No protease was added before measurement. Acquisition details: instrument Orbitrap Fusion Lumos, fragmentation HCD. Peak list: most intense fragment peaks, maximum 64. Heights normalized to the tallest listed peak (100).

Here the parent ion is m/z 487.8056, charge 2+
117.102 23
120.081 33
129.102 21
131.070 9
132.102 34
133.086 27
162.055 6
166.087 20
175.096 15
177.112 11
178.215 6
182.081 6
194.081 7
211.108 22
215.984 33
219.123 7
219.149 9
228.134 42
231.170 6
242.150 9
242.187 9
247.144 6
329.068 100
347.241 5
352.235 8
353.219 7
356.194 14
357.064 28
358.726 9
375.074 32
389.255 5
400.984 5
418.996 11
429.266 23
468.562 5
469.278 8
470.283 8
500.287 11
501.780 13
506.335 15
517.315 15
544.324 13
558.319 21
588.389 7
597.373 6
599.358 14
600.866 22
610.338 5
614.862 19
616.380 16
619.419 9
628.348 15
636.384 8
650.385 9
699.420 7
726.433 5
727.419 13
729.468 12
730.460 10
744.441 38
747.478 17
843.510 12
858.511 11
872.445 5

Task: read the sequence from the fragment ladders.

The 2+ precursor at m/z 487.8056 corresponds to a neutral mass of 973.597 Da.

y series read C-terminus first; origin at water plus a proton (19.018):
y1 132.102: +113.084 = L/I
y2 231.170: +99.068 = V
y4 506.335: +275.165 = tentatively F + K, order unknown
y5 619.419: +113.084 = L/I
y6 747.478: +128.059 = Q
The whole peptide (MH+) lies 227.13 above the last y ion, matching tentatively A + R, or L/I + N, or Q + V, order unknown

Series: b; read from: N-terminus; start: a proton (1.007):
b2 228.134: +227.127 = tentatively A + R, or L/I + N, or Q + V, order unknown
b3 356.194: +128.060 = Q
b4 469.278: +113.084 = L/I
b5 597.373: +128.095 = K
b6 744.441: +147.068 = F
b7 843.510: +99.069 = V
Going from the last b ion to the whole peptide (MH+ minus water): 113.08 = L/I

Partial sequence: <227.127>QLKFVL. I and L are not distinguished.

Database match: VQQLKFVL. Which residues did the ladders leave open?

- VQ: calculated 227.127, observed 227.127
Whole peptide: calculated 973.596 Da, measured 973.597.

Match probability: 99%
Assigned peaks: imm. F 120.081; y1 132.102; b2-NH3 211.108; b2 228.134; y2 231.170; b3 356.194; internal LKF 389.255; b4 469.278; y4 506.335; internal QLKF 517.315; b5 597.373; y5 619.419; b6-H2O 726.433; b6-NH3 727.419; b6 744.441; y6 747.478; b7 843.510; y7-NH3 858.511